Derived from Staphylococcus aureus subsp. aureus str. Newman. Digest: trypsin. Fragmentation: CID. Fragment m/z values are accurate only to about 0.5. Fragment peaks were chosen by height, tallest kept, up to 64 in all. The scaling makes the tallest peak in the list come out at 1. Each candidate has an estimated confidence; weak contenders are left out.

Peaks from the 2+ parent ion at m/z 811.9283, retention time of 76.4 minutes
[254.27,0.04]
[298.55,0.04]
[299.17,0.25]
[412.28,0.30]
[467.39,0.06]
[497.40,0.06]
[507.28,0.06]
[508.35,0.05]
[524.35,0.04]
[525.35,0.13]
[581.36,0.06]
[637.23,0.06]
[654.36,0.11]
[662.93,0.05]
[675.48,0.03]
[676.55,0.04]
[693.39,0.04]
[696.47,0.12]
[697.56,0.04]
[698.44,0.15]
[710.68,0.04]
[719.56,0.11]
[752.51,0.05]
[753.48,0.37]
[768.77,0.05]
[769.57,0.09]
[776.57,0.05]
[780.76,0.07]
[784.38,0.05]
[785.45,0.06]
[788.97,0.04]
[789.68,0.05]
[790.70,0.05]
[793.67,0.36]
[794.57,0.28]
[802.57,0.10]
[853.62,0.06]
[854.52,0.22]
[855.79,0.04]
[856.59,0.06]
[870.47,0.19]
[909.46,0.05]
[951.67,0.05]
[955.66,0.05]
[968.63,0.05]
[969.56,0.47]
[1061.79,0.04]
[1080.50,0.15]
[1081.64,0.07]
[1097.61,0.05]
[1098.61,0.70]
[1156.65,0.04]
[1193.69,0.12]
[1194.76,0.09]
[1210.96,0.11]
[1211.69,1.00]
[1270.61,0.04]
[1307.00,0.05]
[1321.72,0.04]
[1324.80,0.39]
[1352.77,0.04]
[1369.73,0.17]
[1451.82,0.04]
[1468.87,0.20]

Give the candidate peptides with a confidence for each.
NALIIEDTGDNNVVK(+8), almost certain

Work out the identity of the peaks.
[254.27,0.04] y2+
[298.55,0.04] n/a
[299.17,0.25] b3+
[412.28,0.30] b4+
[467.39,0.06] y4+
[497.40,0.06] a5+
[507.28,0.06] b5-H2O+
[508.35,0.05] n/a
[524.35,0.04] n/a
[525.35,0.13] b5+
[581.36,0.06] y5+
[637.23,0.06] n/a
[654.36,0.11] b6+
[662.93,0.05] y12++
[675.48,0.03] n/a
[676.55,0.04] n/a
[693.39,0.04] n/a
[696.47,0.12] y6+
[697.56,0.04] y6+ iso1
[698.44,0.15] n/a
[710.68,0.04] n/a
[719.56,0.11] y13++
[752.51,0.05] b7-NH3+
[753.48,0.37] y7+
[768.77,0.05] n/a
[769.57,0.09] b7+
[776.57,0.05] n/a
[780.76,0.07] n/a
[784.38,0.05] n/a
[785.45,0.06] n/a
[788.97,0.04] n/a
[789.68,0.05] n/a
[790.70,0.05] n/a
[793.67,0.36] n/a
[794.57,0.28] n/a
[802.57,0.10] n/a
[853.62,0.06] b8-NH3+
[854.52,0.22] y8+
[855.79,0.04] n/a
[856.59,0.06] n/a
[870.47,0.19] b8+
[909.46,0.05] b9-H2O+
[951.67,0.05] y9-H2O+
[955.66,0.05] n/a
[968.63,0.05] n/a
[969.56,0.47] y9+
[1061.79,0.04] n/a
[1080.50,0.15] y10-H2O+
[1081.64,0.07] n/a
[1097.61,0.05] n/a
[1098.61,0.70] y10+
[1156.65,0.04] b11+
[1193.69,0.12] y11-H2O+
[1194.76,0.09] y11-H2O+ iso1
[1210.96,0.11] n/a
[1211.69,1.00] y11+
[1270.61,0.04] b12+
[1307.00,0.05] n/a
[1321.72,0.04] n/a
[1324.80,0.39] y12+
[1352.77,0.04] b13-NH3+
[1369.73,0.17] b13+
[1451.82,0.04] b14-NH3+
[1468.87,0.20] b14+

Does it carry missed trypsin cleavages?
No missed cleavages.

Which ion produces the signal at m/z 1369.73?
That's b13+ at m/z 1369.73, in other words the first 13 residues (NALIIEDTGDNNV), charge 1+.

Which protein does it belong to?
Transcription elongation factor GreA (greA, A6QHF1), residues 74 to 88.

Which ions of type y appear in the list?
y2, y4, y5, y6, y7, y8, y9, y10, y11, y12 and y13.